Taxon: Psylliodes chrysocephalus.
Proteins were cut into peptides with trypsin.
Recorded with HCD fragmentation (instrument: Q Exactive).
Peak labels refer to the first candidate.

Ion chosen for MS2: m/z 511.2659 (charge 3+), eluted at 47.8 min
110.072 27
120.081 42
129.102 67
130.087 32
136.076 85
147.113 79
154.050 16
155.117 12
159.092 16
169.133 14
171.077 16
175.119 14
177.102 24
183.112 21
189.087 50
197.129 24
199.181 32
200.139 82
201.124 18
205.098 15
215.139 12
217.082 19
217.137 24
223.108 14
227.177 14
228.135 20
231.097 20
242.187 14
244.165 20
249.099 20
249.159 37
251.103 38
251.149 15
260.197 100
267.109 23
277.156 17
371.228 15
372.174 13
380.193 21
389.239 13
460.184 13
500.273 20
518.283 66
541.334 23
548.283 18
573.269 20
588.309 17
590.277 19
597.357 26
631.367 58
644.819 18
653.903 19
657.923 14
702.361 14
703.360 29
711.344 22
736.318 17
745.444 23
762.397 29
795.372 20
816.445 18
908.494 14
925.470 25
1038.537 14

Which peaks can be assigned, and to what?
147.113 = y_1+ +K, 260.197 = y_2+ +L, 389.239 = y_3+ +E, 518.283 = y_4+ +E, 631.367 = y_5+ +I, 925.470 = y_7+ +YM, 588.309 = y_9++ +HL, 228.135 = b_2+ +NL, 129.102 = y_1-H2O+, 130.087 = y_1-NH3+, 242.187 = y_2-H2O+, 371.228 = y_3-H2O+, 500.273 = y_4-H2O+, 200.139 = a_2+, 372.174 = int. IEE, 380.193 = int. LEH, 110.072 = imm H, 136.076 = imm Y

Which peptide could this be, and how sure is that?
{"NLEHLYMIEELK": "near certain"}